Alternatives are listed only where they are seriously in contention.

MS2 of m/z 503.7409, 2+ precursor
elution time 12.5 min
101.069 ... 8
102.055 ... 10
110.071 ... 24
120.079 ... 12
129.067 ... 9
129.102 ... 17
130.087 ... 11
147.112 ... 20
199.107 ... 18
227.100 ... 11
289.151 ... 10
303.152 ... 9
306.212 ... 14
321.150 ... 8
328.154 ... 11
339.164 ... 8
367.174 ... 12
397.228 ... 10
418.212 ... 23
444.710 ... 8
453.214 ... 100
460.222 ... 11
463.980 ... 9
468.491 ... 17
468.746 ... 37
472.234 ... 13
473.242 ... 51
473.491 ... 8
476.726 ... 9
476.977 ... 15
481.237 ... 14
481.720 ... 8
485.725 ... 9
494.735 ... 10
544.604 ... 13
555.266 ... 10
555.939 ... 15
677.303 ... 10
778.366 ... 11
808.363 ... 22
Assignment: TPENFPC[Propionamide]K - moderate, 75% / something unlisted - very weak, 25%
Interpreted peaks:
  102.055 Imm-E
  120.079 Imm-F
  129.102 y1-H2O+
  130.087 y1-NH3+
  147.112 y1+
  199.107 b2+
  418.212 y3+
  453.214 y7++
  494.735 precursor-H2O++
  808.363 y6+

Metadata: Sample organism: Homo sapiens. Experimental condition: strain: SH-SY5Y; material: culture medium (secretome); differentiation: retinoic acid and BDNF; dose: 100 µg/mL; medium: DMEM with 10% FBS; method: nanoLC ZenoTOF 7600 DDA. Peptides were produced with trypsin as the protease. Peptide fragmentation: HCD.